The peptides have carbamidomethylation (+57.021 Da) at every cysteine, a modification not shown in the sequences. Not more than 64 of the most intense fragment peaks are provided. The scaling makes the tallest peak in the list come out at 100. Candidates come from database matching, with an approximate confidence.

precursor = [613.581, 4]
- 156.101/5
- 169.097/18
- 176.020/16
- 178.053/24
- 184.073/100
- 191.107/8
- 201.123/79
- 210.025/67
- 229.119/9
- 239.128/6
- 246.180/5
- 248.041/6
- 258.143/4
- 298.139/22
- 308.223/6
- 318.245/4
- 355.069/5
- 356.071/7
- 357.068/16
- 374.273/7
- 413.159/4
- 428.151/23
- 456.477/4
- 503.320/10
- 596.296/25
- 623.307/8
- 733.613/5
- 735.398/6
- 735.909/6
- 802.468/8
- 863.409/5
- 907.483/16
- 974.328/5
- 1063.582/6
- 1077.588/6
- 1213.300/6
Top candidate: DIPAEIETLTKYFQDAIEKVK
Confidence: fairly high, 90%
Competing matches: n/a
PTMs: none
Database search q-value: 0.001
From protein: Type-4 ice-structuring protein LS-12 (AFP4, B9EPP5)
Protein positions: 26-46
Precursor neutral mass: 2450.295 Da
Stretches of unproven order: D1-I2, A4-L9, T10-Y12, F13-Q14, D15-I17, V20-K21
Fragment annotation:
- a2, 201.12
- b2, 229.12
- y2, 246.18
- int. PAE, 298.14
- y3, 374.27
- y4, 503.32
- y12^2+, 735.40
- y7, 802.47
- y18^2+, 1063.58
- y9, 1077.59

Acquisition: The sample derives from Salmo salar. Conditions of this sample: material: blood plasma. Proteolysis was carried out with trypsin. The mass spectrometer was Q Exactive.